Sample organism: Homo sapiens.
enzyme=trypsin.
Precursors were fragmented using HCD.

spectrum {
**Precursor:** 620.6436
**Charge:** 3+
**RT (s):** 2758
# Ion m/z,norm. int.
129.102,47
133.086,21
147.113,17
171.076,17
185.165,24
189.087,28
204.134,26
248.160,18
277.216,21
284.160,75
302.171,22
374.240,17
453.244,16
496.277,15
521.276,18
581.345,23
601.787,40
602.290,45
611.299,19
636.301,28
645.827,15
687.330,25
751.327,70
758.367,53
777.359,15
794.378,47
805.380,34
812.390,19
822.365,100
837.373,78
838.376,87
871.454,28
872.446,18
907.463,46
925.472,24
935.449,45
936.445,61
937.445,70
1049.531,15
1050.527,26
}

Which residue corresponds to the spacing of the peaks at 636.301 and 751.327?
The interval measures 115.026 and matches aspartate (D), residue mass 115.027.

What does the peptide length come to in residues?
18 residues long.

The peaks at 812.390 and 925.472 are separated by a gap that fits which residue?
A residue mass of 113.084, that of leucine or isoleucine (L/I), matches the observed gap of 113.082.

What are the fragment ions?
y8 822.37, y7 751.33, y8-CH4SO 758.37, b8-H2O 794.38, y1-H2O 129.10, b9-H2O 907.46, y9 935.45, y6 636.30, y9-CH4SO 871.45, a2 189.09, y2 204.13, y7-CH4SO 687.33, b9 925.47, b8 812.39, y5 521.28, y1 147.11, y4 374.24, internal PQGGI 453.24, y13 2+ 645.83

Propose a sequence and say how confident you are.
  ESQKPQGGILADDM[Oxidation]GLGK	99%

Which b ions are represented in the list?
b8 and b9.

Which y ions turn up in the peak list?
y1, y2, y4, y5, y6, y7, y8, y9 and y13.

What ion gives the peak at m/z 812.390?
That's b8 at m/z 812.390, in other words the first 8 residues (ESQKPQGG), charge 1+.